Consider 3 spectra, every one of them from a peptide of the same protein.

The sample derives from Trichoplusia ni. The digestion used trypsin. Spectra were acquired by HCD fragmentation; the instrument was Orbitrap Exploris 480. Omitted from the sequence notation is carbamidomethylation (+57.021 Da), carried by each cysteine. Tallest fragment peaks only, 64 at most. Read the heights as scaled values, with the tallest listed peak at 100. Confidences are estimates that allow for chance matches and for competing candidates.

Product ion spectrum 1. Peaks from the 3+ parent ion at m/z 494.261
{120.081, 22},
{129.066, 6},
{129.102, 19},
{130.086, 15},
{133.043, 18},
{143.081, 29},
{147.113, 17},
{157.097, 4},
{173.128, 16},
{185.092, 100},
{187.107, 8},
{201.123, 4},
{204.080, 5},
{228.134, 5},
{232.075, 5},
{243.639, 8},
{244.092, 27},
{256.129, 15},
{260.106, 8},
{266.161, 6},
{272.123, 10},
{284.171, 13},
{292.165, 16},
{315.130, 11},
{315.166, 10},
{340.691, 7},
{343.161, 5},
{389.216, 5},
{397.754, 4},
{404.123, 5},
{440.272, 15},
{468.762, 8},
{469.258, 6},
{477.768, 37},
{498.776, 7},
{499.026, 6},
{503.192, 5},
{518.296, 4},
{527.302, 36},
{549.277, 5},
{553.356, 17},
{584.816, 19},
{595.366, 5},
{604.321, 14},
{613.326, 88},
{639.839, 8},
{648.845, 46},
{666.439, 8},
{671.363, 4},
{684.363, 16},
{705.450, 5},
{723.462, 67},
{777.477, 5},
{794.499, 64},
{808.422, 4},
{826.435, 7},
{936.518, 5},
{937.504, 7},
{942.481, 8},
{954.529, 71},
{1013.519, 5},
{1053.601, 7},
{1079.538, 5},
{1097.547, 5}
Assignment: [Acetyl]-AAAGDVCAGLLRHK, secure, 99%
Peak identities:
185.09  b2
613.33  y11^2
954.53  y8
723.46  y6
794.50  y7
648.85  y12^2
477.77  y8^2
527.30  y9^2
143.08  internal AA
244.09  internal AGD
584.82  y10^2
129.10  y1-H2O
133.04  imm. C(cam)
553.36  y4
147.11  y1
684.36  y13^2
440.27  y3
130.09  y1-NH3
256.13  b3
604.32  y11-H2O^2
284.17  y2
315.13  internal AAGD
272.12  internal GDV
666.44  y5
260.11  internal VC
639.84  y12-H2O^2
1053.60  y9
937.50  y8-NH3
469.26  y8-NH3^2
129.07  internal AG
266.16  y2-H2O
343.16  internal AGDV
228.13  a3
232.08  internal CA
777.48  y7-NH3
204.08  internal CA-CO
157.10  a2
397.75  y7^2

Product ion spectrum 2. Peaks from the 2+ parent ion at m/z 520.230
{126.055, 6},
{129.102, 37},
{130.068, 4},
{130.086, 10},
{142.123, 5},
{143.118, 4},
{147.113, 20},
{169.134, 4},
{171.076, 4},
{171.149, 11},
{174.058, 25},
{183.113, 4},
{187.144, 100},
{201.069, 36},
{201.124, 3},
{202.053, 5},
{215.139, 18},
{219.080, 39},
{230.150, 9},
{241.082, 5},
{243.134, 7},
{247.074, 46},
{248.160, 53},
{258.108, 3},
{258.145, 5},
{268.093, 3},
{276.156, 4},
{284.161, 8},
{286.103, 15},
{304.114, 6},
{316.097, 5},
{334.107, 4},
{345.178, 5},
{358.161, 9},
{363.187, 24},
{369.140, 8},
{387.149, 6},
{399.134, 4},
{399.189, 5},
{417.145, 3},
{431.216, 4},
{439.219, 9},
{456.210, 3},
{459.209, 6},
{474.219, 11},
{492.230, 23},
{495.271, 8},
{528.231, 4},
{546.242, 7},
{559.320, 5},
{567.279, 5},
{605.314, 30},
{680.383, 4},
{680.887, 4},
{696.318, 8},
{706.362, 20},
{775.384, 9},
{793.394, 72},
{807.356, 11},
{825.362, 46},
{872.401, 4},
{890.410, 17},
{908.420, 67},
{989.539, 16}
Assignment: MDSTLEDTK, probable, 90%
Peak identities:
187.14  internal TL-CO
793.39  y7
908.42  y8
248.16  y2
247.07  b2
219.08  a2
129.10  y1-H2O
605.31  y5
363.19  y3
492.23  y4
706.36  y6
147.11  y1
215.14  internal TL
890.41  y8-H2O
286.10  internal DST-H2O
474.22  y4-H2O
130.09  y1-NH3
775.38  y7-H2O
230.15  y2-H2O
358.16  internal LED
243.13  internal LE
304.11  internal DST
459.21  internal TLED
316.10  b3-H2O
345.18  y3-H2O
334.11  b3
431.22  internal STLE
417.15  b4-H2O

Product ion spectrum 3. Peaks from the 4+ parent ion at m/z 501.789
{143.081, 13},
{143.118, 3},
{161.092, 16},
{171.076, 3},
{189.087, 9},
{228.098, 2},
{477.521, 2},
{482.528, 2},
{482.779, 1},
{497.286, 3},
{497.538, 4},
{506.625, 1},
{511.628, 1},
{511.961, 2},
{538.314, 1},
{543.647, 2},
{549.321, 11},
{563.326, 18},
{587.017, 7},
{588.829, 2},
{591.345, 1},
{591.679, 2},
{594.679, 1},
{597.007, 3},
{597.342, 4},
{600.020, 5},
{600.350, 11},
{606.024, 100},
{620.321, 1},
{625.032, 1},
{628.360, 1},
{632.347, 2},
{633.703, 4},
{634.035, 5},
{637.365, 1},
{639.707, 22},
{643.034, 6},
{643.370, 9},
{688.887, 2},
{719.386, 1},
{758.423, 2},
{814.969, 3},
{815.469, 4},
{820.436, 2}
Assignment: STGIIRLSSIRTVMERGK, secure, 99%
Peak identities:
606.02  y16^3
639.71  y17^3
161.09  a2
549.32  y14^3
189.09  b2
587.02  y15^3
497.54  prec-NH3^4
815.47  y14-NH3^2+i
497.29  prec-H2O^4
171.08  b2-H2O
814.97  y14-NH3^2
688.89  y12^2
632.35  y11^2
228.10  b3-H2O
511.96  y13^3+i
820.44  y7
588.83  y10^2
511.63  y13^3
620.32  y5
719.39  y6

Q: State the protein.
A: Tight junction protein ZO-1-like isoform X1 (LOC113499368, A0A7E5W4N3).